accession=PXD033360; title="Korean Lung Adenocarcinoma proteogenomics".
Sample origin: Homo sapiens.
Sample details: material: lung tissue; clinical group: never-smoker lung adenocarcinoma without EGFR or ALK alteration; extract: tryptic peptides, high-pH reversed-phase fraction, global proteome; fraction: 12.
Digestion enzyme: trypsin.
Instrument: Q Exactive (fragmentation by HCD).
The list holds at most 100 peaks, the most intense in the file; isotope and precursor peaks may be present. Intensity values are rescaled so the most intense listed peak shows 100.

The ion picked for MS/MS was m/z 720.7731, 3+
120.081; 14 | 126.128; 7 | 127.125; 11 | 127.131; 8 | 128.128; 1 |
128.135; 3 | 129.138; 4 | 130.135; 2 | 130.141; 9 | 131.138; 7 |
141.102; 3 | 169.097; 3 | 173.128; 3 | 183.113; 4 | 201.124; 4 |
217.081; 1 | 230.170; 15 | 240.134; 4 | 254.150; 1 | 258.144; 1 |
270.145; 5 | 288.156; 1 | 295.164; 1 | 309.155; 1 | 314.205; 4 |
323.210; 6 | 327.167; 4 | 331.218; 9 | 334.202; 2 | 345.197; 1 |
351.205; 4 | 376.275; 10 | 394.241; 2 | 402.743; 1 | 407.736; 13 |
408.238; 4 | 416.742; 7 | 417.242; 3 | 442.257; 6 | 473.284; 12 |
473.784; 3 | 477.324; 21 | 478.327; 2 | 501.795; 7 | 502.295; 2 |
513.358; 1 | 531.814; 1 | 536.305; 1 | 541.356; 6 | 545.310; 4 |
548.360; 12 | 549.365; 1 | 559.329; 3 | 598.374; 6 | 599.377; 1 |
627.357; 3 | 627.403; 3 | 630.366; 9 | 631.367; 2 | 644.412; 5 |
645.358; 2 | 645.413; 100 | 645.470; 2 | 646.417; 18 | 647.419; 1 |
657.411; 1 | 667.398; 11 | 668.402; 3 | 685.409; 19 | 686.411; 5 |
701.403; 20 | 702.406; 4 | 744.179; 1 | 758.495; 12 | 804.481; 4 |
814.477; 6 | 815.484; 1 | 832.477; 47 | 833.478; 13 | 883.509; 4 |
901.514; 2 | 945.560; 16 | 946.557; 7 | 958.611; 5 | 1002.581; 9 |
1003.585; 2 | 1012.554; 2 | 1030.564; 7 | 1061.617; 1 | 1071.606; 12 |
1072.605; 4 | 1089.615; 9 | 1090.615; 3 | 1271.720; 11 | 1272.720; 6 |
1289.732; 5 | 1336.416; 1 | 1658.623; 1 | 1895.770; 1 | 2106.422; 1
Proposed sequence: (tmt)-TPIGSFLGSLSLLPATK(tmt)
Conf.: 0.99
Formula: C95[13C]8H172N20[15N]2O27; Monoisotopic mass: 2159.2971 Da; Precursor mass error: +0.2 ppm; Backbone bonds with an ion: 15 of 16; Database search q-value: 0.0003; Protein: Acetyl-CoA acetyltransferase, mitochondrial (ACAT1, P24752); Protein positions: 50-66; Protein's organism: Homo sapiens; Residues the ladder does not order: P2-I3
Identified fragments:
ion	m/z
imm. F	120.081
reporter	126.128
reporter	127.125
reporter	127.131
reporter	128.128
reporter	128.135
reporter	129.138
reporter	130.135
reporter	130.141
reporter	131.138
int. PA-CO	141.102
int. PA	169.097
int. SL-CO	173.128
int. SL-H2O	183.113
int. SL	201.124
tag ion	230.170
int. IGS-H2O	240.134
int. IGS	258.144
int. PAT	270.145
int. SLS	288.156
y4-H2O++	314.205
y4++	323.210
b1+	331.218
y1+	376.275
y2+	477.324
y2+ M+1	478.327
a3+	513.358
b3+	541.356
y3+	548.360
y3+ M+1	549.365
b4+	598.374
b4+ M+1	599.377
y4-H2O+	627.403
y4+	645.413
y4+ M+1	646.417
y4+ M+2	647.419
a5+	657.411
b5-H2O+	667.398
b5-H2O+ M+1	668.402
b5+	685.409
b5+ M+1	686.411
y5+	758.495
a6+	804.481
b6+	832.477
b6+ M+1	833.478
b7+	945.560
b7+ M+1	946.557
y7+	958.611
b8+	1002.581
b8+ M+1	1003.585
a9+	1061.617
b9-H2O+	1071.606
b9-H2O+ M+1	1072.605
b9+	1089.615
b9+ M+1	1090.615
b11-H2O+	1271.720
b11-H2O+ M+1	1272.720
b11+	1289.732